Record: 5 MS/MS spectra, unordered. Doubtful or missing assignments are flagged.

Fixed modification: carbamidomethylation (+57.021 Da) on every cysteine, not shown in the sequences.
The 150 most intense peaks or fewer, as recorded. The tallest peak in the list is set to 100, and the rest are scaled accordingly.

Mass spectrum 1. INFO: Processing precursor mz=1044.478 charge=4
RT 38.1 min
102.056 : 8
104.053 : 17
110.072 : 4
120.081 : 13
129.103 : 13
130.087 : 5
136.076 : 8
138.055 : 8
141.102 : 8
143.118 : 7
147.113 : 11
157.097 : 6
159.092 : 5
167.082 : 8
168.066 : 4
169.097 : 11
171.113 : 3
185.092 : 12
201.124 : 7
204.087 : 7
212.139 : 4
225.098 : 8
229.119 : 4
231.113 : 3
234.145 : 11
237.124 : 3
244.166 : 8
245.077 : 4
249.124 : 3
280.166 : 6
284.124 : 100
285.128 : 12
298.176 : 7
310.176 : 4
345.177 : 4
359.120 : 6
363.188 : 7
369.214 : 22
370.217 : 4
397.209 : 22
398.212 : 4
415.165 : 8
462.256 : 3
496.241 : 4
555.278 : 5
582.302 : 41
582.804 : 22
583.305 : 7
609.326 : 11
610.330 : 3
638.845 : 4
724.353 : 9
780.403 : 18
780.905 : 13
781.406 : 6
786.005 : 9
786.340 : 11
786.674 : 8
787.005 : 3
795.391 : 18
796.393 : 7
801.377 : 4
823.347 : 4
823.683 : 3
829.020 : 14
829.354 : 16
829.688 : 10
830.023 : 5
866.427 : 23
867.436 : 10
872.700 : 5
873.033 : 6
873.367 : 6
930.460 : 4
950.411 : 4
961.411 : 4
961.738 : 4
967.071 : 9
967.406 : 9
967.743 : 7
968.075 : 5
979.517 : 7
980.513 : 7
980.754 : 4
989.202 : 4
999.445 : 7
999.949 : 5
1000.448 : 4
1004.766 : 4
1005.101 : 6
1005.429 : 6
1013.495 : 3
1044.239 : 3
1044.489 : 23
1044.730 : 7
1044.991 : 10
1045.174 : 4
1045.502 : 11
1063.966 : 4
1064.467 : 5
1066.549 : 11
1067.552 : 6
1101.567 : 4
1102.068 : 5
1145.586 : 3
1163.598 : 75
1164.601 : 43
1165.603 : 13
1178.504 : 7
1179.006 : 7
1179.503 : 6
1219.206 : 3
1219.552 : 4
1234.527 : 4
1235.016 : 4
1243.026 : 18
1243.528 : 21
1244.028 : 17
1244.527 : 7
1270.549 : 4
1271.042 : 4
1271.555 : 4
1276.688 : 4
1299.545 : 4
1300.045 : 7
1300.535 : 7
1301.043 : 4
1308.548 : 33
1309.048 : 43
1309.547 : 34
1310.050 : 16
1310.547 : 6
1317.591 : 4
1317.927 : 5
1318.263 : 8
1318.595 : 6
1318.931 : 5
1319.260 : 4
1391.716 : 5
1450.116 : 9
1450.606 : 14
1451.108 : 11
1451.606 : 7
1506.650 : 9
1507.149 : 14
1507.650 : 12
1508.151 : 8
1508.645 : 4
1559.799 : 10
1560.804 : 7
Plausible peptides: {"(+43.01)-CCEKPLLEKSHCIAEVENDEMPADLPSLAADFVESK": "90%"}
Matched peaks:
ion	m/z
E immonium	102.056
M immonium	104.053
H immonium	110.072
F immonium	120.081
y1-H2O	129.103
y1-NH3	130.087
internal PA-CO	141.102
y1	147.113
internal PS-CO	157.097
internal PS-H2O	167.082
internal PA	169.097
internal PS	185.092
internal SL	201.124
internal SH	225.098
internal EV	229.119
y2	234.145
internal DE	245.077
internal LPS-H2O	280.166
internal PAD	284.124
internal PAD 13C	285.128
internal LPS	298.176
y3-H2O	345.177
internal END	359.120
y3	363.188
internal PSLA	369.214
internal PSLA 13C	370.217
internal PADL	397.209
internal PADL 13C	398.212
internal MPAD	415.165
y4	462.256
internal PSLAAD	555.278
y11 2+	582.302
y11 2+ 13C	582.804
y11 2+ 13C2	583.305
y5	609.326
y5 13C	610.330
y12 2+	638.845
y6	724.353
y15 2+	780.403
y15 2+ 13C	780.905
y15 2+ 13C2	781.406
b19 3+	786.005
b19 3+ 13C	786.340
b19 3+ 13C2	786.674
b19 3+ 13C3	787.005
y7	795.391
y7 13C	796.393
b20 3+	829.020
b20 3+ 13C	829.354
b20 3+ 13C2	829.688
b20 3+ 13C3	830.023
y8	866.427
y8 13C	867.436
b21 3+	872.700
b21 3+ 13C	873.033
b21 3+ 13C2	873.367
b24 3+	967.071
b24 3+ 13C	967.406
b24 3+ 13C2	967.743
b24 3+ 13C3	968.075
y9	979.517
y9 13C	980.513
b25 3+	1004.766
b25 3+ 13C	1005.101
b25 3+ 13C2	1005.429
prec 4+	1044.489
b17 2+	1063.966
b17 2+ 13C	1064.467
y10	1066.549
y10 13C	1067.552
y11-H2O	1145.586
y11	1163.598
y11 13C	1164.601
y11 13C2	1165.603
b19 2+	1178.504
b19 2+ 13C	1179.006
b19 2+ 13C2	1179.503
b20-NH3 2+	1234.527
b20 2+	1243.026
b20 2+ 13C	1243.528
b20 2+ 13C2	1244.028
b20 2+ 13C3	1244.527
y12	1276.688
b21-H2O 2+	1299.545
b21-H2O 2+ 13C	1300.045
b21 2+	1308.548
b21 2+ 13C	1309.048
b21 2+ 13C2	1309.547
b21 2+ 13C3	1310.050
y13	1391.716
b24 2+	1450.116
b24 2+ 13C	1450.606
b24 2+ 13C2	1451.108
b24 2+ 13C3	1451.606
b25 2+	1506.650
b25 2+ 13C	1507.149
b25 2+ 13C2	1507.650
b25 2+ 13C3	1508.151
y15	1559.799
y15 13C	1560.804

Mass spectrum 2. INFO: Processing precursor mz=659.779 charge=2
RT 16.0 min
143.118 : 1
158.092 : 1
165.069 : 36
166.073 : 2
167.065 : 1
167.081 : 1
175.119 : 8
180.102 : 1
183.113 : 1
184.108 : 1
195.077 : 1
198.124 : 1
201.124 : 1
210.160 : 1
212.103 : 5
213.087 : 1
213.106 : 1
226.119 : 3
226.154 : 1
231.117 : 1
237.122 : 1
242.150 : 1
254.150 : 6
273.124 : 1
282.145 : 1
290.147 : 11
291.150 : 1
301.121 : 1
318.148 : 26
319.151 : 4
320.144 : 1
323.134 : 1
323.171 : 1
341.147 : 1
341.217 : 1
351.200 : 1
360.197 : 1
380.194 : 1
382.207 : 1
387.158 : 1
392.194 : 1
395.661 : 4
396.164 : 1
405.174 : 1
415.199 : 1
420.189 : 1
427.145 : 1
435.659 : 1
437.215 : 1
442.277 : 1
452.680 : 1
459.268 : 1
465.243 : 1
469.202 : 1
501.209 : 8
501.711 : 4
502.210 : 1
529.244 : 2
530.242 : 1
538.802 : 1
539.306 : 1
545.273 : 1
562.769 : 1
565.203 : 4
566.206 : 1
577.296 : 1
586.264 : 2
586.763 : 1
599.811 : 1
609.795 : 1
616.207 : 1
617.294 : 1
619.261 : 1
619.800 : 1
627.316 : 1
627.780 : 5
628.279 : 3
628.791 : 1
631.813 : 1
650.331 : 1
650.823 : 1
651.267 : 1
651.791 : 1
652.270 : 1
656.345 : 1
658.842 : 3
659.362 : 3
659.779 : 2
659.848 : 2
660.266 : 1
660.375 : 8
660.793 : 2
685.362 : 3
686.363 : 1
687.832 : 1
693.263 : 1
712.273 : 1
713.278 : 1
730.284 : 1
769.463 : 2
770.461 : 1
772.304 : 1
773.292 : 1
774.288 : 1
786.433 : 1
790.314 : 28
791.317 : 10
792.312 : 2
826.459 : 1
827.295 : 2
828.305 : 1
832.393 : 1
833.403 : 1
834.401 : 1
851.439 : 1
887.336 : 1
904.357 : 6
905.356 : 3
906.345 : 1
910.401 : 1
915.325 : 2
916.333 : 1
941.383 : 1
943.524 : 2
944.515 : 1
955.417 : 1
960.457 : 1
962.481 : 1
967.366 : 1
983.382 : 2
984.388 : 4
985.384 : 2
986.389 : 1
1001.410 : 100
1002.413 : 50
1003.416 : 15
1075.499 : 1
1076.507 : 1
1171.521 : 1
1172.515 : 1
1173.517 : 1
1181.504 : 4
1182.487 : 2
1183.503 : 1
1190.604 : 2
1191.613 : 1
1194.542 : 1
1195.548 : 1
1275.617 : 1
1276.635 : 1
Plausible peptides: {"(+42.01)-M(+15.99)KPNPQCDDR": "70%", "M(+15.99)K(+42.01)PNPQCDDR": "25%"}
Matched peaks, assuming the first:
ion	m/z
y1-NH3	158.092
y1	175.119
internal PN-CO	184.108
internal PQ-CO	198.124
internal PN	212.103
internal PN 13C	213.106
internal PQ	226.119
internal KP	226.154
b2-CH4SO	254.150
y2	290.147
y2 13C	291.150
b2-NH3	301.121
b2	318.148
b2 13C	319.151
b3-CH4SO	351.200
y3-H2O	387.158
y6 2+	395.661
y6 2+ 13C	396.164
y3	405.174
b3	415.199
internal PNPQ	437.215
y7 2+	452.680
b4-CH4SO	465.243
y8 2+	501.209
y8 2+ 13C	501.711
y8 2+ 13C2	502.210
b4	529.244
y4	565.203
y4 13C	566.206
internal PQCDD	616.207
prec-CH4SO 2+	627.780
prec-CH4SO 2+ 13C	628.279
prec-NH3 2+	651.267
prec 2+	659.779
y5	693.263
internal PNPQCD	712.273
internal PNPQCD 13C	713.278
y6-H2O	772.304
y6-NH3	773.292
y6	790.314
y6 13C	791.317
y7-NH3	887.336
y7	904.357
y7 13C	905.356
y8-NH3	984.388
y8-NH3 13C	985.384
y8-NH3 13C2	986.389
y8	1001.410
y8 13C	1002.413
y8 13C2	1003.416

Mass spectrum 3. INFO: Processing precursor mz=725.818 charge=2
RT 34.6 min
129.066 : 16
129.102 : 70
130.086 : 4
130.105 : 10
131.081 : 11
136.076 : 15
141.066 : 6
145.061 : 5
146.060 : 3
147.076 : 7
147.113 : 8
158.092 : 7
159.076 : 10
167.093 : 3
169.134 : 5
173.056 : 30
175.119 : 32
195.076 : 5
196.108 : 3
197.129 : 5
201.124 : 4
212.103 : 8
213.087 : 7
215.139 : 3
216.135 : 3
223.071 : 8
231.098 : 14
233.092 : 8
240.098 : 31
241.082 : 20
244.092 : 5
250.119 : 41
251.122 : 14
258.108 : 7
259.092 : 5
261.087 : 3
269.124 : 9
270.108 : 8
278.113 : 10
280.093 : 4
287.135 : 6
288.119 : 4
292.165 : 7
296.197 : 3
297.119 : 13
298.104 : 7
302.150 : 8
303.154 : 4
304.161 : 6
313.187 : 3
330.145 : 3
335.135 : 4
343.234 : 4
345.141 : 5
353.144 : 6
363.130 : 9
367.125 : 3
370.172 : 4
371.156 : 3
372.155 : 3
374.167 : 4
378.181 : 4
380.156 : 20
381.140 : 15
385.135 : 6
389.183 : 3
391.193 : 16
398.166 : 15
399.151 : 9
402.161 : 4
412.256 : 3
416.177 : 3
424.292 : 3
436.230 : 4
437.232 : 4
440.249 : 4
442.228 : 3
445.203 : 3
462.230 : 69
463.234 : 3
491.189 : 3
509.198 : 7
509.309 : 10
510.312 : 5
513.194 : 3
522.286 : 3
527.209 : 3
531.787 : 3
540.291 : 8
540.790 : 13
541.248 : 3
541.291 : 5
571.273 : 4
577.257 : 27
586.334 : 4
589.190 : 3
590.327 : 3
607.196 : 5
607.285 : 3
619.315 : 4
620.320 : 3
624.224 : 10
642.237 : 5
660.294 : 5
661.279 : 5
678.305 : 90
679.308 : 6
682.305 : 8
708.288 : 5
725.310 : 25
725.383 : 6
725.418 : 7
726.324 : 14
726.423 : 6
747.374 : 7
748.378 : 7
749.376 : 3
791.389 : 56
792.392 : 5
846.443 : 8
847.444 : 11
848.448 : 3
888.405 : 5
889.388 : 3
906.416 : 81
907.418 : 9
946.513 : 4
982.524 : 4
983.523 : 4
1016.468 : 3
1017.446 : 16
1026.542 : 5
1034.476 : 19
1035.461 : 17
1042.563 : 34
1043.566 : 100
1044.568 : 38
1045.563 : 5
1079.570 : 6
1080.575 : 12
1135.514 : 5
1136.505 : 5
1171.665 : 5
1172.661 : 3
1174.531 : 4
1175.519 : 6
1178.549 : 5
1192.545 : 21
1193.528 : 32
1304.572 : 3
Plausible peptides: {"EQGTQ(+0.98)DITDASER": "55%", "EQGTQDITDASER with an M+1 precursor": "30%", "EQ(+0.98)GTQDITDASER": "10%"}
Matched peaks, assuming the first:
ion	m/z
internal GT-CO	131.081
internal GT-H2O	141.066
y1-NH3	158.092
internal GT	159.076
y1	175.119
internal IT-H2O	197.129
internal TQ(+0.98)-H2O	213.087
internal IT	215.139
internal TQ(+0.98)	231.098
b2-H2O	240.098
b2-NH3	241.082
b2	258.108
internal GTQ(+0.98)-H2O	270.108
a3	287.135
internal GTQ(+0.98)	288.119
b3-H2O	297.119
b3-NH3	298.104
y2	304.161
y3-NH3	374.167
y3	391.193
b4-H2O	398.166
b4-NH3	399.151
b4	416.177
y4-NH3	445.203
y4	462.230
y4 13C	463.234
b5-H2O	527.209
y5	577.257
b6-H2O	642.237
y6-H2O	660.294
y6-NH3	661.279
y6	678.305
y6 13C	679.308
y7	791.389
y7 13C	792.392
y8-H2O	888.405
y8-NH3	889.388
y8	906.416
y8 13C	907.418
y9-H2O	1017.446
y9	1035.461
y11-H2O	1175.519
y11	1193.528

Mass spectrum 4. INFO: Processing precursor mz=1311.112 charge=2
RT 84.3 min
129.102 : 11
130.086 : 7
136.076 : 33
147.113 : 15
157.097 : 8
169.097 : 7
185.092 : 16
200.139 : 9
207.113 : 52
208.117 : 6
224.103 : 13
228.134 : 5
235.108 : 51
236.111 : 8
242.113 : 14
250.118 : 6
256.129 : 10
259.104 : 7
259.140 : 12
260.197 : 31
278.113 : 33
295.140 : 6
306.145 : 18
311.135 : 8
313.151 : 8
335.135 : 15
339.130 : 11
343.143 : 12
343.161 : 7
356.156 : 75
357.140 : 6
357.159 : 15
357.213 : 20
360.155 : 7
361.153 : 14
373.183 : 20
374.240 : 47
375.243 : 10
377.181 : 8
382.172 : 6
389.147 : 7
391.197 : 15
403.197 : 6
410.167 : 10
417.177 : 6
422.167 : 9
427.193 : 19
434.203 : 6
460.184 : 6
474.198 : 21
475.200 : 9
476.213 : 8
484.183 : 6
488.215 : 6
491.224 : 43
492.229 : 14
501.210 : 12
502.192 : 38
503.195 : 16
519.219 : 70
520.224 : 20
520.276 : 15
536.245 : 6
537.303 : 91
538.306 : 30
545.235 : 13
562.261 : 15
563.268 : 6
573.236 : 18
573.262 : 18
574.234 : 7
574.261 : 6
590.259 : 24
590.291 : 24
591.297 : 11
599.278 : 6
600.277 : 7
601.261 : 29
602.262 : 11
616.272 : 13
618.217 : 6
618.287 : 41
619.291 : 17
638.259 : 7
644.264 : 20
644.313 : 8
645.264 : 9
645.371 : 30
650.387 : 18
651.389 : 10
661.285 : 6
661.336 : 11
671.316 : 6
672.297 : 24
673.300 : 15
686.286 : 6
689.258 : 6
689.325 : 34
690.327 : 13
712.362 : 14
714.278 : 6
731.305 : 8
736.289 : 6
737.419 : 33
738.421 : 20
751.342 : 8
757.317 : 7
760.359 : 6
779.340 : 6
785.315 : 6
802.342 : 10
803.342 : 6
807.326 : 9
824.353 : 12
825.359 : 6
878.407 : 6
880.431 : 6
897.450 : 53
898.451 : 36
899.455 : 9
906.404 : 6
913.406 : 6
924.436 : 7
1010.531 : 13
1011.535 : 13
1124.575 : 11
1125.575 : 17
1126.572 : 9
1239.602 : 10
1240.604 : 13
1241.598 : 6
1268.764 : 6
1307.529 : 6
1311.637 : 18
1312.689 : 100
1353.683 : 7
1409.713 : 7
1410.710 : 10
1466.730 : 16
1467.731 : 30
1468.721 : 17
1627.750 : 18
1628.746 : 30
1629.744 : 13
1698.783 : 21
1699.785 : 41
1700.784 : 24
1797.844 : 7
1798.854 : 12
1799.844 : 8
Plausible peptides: {"AYAPSGNYVACGGLDN(+0.98)ICSIYNLK": "98%"}
Matched peaks:
ion	m/z
y1-H2O	129.102
y1-NH3	130.086
Y immonium	136.076
y1	147.113
a2	207.113
a2 13C	208.117
internal PSG-H2O	224.103
internal GGL	228.134
b2	235.108
b2 13C	236.111
internal PSG	242.113
internal APS	256.129
internal SGN	259.104
y2	260.197
b3	306.145
internal APSG	313.151
internal GNY	335.135
internal ICS-H2O	343.143
internal GGLD	343.161
internal PSGN	356.156
internal PSGN 13C	357.159
y3-NH3	357.213
internal ICS	361.153
y3	374.240
y3 13C	375.243
internal NYV	377.181
internal N(+0.98)IC	389.147
internal IYN	391.197
b4	403.197
internal SGNY	422.167
internal GNYV	434.203
internal PSGNY	519.219
internal PSGNY 13C	520.224
y4-NH3	520.276
y4	537.303
y4 13C	538.306
internal PSGNYV	618.287
internal PSGNYV 13C	619.291
b7-NH3	644.264
b7-NH3 13C	645.264
y5	650.387
y5 13C	651.389
y6	737.419
y6 13C	738.421
b8-NH3	807.326
b8	824.353
b8 13C	825.359
y7-NH3	880.431
y7	897.450
y7 13C	898.451
y7 13C2	899.455
b9-NH3	906.404
y8	1010.531
y8 13C	1011.535
y11	1353.683
y14	1627.750
y14 13C	1628.746
y14 13C2	1629.744
y15	1698.783
y15 13C	1699.785
y15 13C2	1700.784
y16	1797.844
y16 13C	1798.854
y16 13C2	1799.844

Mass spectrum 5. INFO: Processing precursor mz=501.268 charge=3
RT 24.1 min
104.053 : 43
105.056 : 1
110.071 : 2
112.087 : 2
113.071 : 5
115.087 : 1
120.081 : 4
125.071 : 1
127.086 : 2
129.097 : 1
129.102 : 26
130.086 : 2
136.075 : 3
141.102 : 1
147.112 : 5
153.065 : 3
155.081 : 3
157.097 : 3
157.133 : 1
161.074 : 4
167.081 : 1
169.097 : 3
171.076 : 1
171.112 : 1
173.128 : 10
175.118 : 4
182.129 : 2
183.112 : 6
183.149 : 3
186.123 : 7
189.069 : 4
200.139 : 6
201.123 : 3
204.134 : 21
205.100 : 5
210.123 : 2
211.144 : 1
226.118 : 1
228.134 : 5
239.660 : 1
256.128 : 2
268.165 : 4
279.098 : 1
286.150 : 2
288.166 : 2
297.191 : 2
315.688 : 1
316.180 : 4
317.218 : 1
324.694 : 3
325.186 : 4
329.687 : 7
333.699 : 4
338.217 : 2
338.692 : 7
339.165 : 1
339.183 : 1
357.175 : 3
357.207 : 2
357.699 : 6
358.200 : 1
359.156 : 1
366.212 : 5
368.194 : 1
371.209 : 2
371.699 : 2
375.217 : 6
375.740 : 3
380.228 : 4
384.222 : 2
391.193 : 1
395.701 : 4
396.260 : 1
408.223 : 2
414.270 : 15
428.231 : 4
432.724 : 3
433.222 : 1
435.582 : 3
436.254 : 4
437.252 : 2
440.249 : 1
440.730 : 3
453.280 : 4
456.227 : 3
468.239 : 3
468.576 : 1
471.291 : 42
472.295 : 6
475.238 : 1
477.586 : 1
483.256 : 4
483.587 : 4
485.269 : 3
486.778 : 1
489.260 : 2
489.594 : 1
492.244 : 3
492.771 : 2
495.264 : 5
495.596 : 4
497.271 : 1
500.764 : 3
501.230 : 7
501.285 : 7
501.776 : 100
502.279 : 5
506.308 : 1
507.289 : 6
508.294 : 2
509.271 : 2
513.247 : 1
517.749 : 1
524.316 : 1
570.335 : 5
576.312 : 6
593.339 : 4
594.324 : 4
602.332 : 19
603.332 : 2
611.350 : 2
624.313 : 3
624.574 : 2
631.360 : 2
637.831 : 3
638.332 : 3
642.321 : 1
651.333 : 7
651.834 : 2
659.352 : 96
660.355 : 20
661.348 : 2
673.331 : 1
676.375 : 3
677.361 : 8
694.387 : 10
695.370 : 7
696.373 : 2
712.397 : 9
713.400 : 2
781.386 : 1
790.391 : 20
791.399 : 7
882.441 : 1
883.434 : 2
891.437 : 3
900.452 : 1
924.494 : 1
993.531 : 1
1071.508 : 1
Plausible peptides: {"QVKPASTMGMGPLGK": "99%"}
Matched peaks:
ion	m/z
M immonium	104.053
M immonium 13C	105.056
internal GP-CO	127.086
y1-H2O	129.102
y1-NH3	130.086
internal PA-CO	141.102
y1	147.112
internal GP	155.081
internal MG-CO	161.074
internal PA	169.097
internal LG	171.112
internal PL-CO	183.149
y2-H2O	186.123
internal MG	189.069
a2	200.139
y2	204.134
b2-H2O	210.123
internal PL	211.144
b2	228.134
internal PAS	256.128
internal GPL	268.165
internal KPA	297.191
y3	317.218
internal GPLG	325.186
b3-H2O	338.217
internal PAST	357.175
internal KPAS	384.222
y8 2+	395.701
y4-H2O	396.260
y4	414.270
b4-NH3	436.254
b4	453.280
y5	471.291
y5 13C	472.295
prec-H2O 3+	495.264
prec-H2O 3+ 13C	495.596
b5-H2O	506.308
b5-NH3	507.289
b5-NH3 13C	508.294
b5	524.316
b6-H2O	593.339
b6-NH3	594.324
y6	602.332
y6 13C	603.332
b6	611.350
y13 2+	637.831
y13 2+ 13C	638.332
y7-NH3	642.321
y7	659.352
y7 13C	660.355
b7-H2O	694.387
b7-NH3	695.370
b7-NH3 13C	696.373
b7	712.397
b7 13C	713.400
y8	790.391
y8 13C	791.399
b9-H2O	882.441
b9-NH3	883.434
y9	891.437
b9	900.452

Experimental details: The sample was sourced from Homo sapiens. Fragmentation was done with HCD.